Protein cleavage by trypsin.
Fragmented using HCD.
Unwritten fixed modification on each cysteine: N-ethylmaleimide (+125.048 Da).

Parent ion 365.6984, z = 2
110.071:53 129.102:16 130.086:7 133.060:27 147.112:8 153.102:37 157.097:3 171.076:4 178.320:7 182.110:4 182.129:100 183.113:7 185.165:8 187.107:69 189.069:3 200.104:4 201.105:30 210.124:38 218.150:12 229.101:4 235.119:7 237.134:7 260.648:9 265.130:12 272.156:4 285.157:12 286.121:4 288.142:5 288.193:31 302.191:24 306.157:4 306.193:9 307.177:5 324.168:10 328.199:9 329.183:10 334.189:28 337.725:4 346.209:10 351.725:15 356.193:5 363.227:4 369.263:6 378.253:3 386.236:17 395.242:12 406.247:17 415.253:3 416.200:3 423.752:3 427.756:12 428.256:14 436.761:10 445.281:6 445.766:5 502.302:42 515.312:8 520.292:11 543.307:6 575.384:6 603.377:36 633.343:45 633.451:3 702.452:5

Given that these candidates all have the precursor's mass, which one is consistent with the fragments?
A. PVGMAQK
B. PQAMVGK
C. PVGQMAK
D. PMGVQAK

D

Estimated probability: 99%
Fragment matches:
129.102: y1-H2O
130.086: y1-NH3
147.112: y1
201.105: a2
218.150: y2
229.101: b2
285.157: GVQ internal
286.121: b3
328.199: y3-H2O
329.183: y3-NH3
346.209: y3
356.193: GVQA internal
416.200: MGVQ internal
428.256: y4-NH3
445.281: y4
502.302: y5
633.343: y6